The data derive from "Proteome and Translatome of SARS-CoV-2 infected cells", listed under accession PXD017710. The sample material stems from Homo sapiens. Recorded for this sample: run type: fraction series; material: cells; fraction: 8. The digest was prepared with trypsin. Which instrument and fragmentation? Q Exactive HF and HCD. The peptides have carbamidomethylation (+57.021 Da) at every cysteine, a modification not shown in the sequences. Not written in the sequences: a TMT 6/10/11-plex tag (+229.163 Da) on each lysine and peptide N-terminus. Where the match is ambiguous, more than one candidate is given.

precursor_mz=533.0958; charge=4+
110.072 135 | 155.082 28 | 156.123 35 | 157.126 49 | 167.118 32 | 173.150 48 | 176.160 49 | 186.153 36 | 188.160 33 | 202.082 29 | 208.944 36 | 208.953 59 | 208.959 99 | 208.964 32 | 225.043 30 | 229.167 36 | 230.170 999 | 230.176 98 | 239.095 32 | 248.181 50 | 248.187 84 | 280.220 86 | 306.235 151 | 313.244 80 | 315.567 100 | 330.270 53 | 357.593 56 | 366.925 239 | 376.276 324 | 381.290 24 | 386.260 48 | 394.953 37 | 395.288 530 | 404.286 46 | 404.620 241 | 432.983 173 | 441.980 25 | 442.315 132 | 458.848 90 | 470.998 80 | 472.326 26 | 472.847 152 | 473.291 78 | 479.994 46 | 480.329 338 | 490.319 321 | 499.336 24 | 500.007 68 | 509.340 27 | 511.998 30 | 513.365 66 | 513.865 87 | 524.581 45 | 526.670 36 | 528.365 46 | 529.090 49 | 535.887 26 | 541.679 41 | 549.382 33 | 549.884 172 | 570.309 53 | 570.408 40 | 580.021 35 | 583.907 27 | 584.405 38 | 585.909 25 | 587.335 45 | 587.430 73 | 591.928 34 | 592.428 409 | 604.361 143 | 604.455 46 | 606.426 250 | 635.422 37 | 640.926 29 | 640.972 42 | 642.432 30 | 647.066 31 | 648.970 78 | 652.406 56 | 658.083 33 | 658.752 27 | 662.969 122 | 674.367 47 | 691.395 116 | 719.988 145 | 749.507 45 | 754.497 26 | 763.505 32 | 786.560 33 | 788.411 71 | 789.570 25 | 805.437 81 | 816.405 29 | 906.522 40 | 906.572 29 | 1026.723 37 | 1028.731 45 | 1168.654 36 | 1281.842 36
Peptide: KKPGLLNSNNK
Assignment confidence: confident
PTMs: only the fixed ones
Error: +1.8 ppm
Intensity explained: 49%
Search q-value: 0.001
Species: Homo sapiens
Ion assignments: 376.28 = y1 | 490.32 = y2 | 604.36 = y3 | 691.40 = y4 | 805.44 = y5 | 587.43 = b1 | 472.85 = b2++ | 315.57 = b2+++ | 549.88 = b4++ | 366.93 = b4+++ | 606.43 = b5++ | 404.62 = b5+++ | 662.97 = b6++ | 442.32 = b6+++ | 719.99 = b7++ | 480.33 = b7+++ | 763.51 = b8++ | 509.34 = b8+++ | 473.29 = y2-NH3 | 587.34 = y3-NH3 | 674.37 = y4-NH3 | 788.41 = y5-NH3 | 1168.65 = y9-NH3 | 754.50 = b8-H2O++ | 230.17 = tag ion